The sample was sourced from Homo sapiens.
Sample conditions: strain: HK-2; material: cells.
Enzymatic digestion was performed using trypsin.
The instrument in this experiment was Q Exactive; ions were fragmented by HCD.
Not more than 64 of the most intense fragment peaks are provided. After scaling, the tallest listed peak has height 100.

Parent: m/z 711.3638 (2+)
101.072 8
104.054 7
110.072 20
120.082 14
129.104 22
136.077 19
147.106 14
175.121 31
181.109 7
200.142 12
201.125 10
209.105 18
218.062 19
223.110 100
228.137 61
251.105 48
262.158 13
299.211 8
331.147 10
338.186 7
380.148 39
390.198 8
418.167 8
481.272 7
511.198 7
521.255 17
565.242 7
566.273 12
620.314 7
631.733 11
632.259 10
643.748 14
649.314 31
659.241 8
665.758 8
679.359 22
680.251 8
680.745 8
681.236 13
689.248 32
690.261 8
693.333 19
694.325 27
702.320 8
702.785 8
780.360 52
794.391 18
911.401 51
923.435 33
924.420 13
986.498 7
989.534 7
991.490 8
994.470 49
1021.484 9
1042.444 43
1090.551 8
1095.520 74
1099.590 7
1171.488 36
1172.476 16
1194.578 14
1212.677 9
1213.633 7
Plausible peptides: {"GGIVTAEDLNNYR": "99%"}
Mods: none
Formula: C60H96N18O22
Monoisotopic mass: 1420.6947 Da
Cleavages seen: 9 of 12
Precursor neutral mass: 1420.713 Da
Peptide ends: one end was not made by the enzyme
Annotated peaks:
y1: 175.121
y2: 338.186
y4: 566.273
y5: 679.359
y6: 794.391
y7: 923.435
y8: 994.470
y9: 1095.520
y10: 1194.578
b3: 228.137
a3: 200.142
immonium Y: 136.077